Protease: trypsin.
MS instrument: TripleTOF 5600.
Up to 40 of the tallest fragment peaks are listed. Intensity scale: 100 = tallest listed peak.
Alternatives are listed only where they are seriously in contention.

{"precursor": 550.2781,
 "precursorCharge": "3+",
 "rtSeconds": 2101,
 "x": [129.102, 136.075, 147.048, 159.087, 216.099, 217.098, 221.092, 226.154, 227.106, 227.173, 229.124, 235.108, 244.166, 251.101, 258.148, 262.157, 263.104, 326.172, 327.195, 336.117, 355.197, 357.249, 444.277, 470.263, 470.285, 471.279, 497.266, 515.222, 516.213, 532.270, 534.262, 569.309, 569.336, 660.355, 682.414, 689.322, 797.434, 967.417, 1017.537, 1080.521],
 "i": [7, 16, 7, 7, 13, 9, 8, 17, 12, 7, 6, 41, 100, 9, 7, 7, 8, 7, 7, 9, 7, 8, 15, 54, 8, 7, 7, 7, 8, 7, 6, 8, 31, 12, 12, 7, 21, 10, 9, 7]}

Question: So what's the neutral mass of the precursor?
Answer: From (m/z − 1.00728) × 3 we get 1647.812 Da.

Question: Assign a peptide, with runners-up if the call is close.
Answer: GM(ox)NTLVGYDLVPEPK
Confidence in the match: 99%

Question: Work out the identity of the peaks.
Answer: 129.10 = y(1)-18; 136.08 = Imm-Y; 216.10 = internal-NT; 221.09 = internal-GY; 226.15 = y(2)-18; 244.17 = y(2); 326.17 = internal-VPE; 336.12 = internal-GYD; 355.20 = y(3)-18; 470.26 = y(4); 515.22 = b(5)-18; 516.21 = b(5)-17; 569.34 = y(5); 682.41 = y(6); 689.32 = b(7); 797.43 = y(7); 967.42 = b(9); 1017.54 = y(9); 1080.52 = b(10)

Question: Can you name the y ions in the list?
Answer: y2, y4, y5, y6, y7 and y9.

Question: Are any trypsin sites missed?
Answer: No, none.

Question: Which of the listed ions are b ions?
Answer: b7, b9 and b10.

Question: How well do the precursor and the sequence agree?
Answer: The computed m/z is 550.2799; the error is therefore -3.2 ppm.